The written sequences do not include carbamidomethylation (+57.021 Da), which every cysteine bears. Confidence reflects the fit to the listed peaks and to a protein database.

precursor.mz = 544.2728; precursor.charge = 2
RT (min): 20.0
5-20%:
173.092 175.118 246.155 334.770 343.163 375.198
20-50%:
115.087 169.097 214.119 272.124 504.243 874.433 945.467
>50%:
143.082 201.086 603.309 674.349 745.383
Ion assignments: y7+ = 745.383; b2+ = 143.082; y6+ = 674.349; y5+ = 603.309; internal AE = 201.086; y4+ = 504.243; y8+ = 874.433; b3+ = 214.119; internal AAE = 272.124; y9+ = 945.467; a2+ = 115.087; b4+ = 343.163; y2+ = 246.155; y1+ = 175.118; internal AE-CO = 173.092; y3+ = 375.198
Candidate peptides:
#1 AAAEAAVEEAR: 0.99
Monoisotopic mass: 1086.5306 Da; Cleavages seen: 9 of 10

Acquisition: Sample details: organism: Medusavirus; material: purified virus particles; extract: whole virion proteins, tryptic digest; genome: AP018495. Digestion of the proteins employed trypsin. Instrument | Q Exactive Plus.